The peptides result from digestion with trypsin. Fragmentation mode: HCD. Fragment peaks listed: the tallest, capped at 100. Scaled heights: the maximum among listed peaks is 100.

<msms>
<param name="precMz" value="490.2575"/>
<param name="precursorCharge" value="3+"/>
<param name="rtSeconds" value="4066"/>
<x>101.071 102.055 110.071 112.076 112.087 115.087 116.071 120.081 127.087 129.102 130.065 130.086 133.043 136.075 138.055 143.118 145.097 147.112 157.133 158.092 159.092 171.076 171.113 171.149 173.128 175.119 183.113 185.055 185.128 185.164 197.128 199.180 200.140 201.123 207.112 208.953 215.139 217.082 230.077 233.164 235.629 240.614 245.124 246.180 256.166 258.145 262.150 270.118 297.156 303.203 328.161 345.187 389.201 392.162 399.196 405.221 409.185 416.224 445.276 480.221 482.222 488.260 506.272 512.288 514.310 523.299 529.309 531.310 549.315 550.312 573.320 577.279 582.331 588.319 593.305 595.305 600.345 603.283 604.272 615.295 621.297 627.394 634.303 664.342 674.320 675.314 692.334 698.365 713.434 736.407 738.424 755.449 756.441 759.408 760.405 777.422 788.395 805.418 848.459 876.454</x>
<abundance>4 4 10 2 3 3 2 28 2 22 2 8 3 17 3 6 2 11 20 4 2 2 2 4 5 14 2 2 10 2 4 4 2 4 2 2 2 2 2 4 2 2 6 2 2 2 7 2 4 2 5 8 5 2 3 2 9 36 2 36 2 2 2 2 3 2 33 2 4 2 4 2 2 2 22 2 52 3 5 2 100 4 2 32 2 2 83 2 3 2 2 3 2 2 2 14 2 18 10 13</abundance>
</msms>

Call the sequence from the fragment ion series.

The precursor m/z of 490.2575 at charge 3+ translates to a neutral mass of 1467.751 Da.

The y ions, taken from the C-terminus, build up from water plus a proton (19.018):
y1 175.119: +156.101 = R
y2 262.150: +87.031 = S
y3 409.185: +147.035 = M(+15.99)
y4 480.221: +71.036 = A
y5 593.305: +113.084 = L/I
y6 664.342: +71.037 = A
y7 777.422: +113.080 = L/I
y8 848.459: +71.037 = A
Last y -> MH+ (whole peptide): 620.30 = a stretch that the mass alone does not identify

Take a proton (1.007) as the start and read the b series from the N-terminus:
b? 405.221: +404.214 = a stretch that the mass alone does not identify
b? 506.272: +101.051 = T
b? 621.297: +115.025 = D
b? 692.334: +71.037 = A
b? 805.418: +113.084 = L/I
b? 876.454: +71.036 = A

Partial sequence: [404.214 Da]TDALALAM(+15.99)SR. L stands for leucine or isoleucine, which have the same mass.

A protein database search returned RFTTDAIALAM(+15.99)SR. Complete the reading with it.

RFT weighs 404.217, for the gap of 404.214.
Whole peptide: calculated 1467.750 Da, measured 1467.751.

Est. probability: 99%
Annotation:
mz,ion
112.09,R-NH3 immonium
120.08,F immonium
157.13,int AI-CO
158.09,y1-NH3+
175.12,y1+
185.13,int AI
217.08,int TD
240.61,y4++
245.12,y2-NH3+
256.17,int AIA
262.15,y2+
297.16,y5++
345.19,y3-CH4SO+
389.20,y11+++
392.16,y3-NH3+
405.22,b3+
409.19,y3+
416.22,y8-NH3++
480.22,y4+
488.26,b4-H2O+
506.27,b4+
529.31,y5-CH4SO+
593.31,y5+
595.31,b11-H2O++
600.35,y6-CH4SO+
603.28,b5-H2O+
604.27,b5-NH3+
621.30,b5+
664.34,y6+
674.32,b6-H2O+
692.33,b6+
759.41,y7-H2O+
760.41,y7-NH3+
777.42,y7+
788.40,b7-NH3+
805.42,b7+
848.46,y8+
876.45,b8+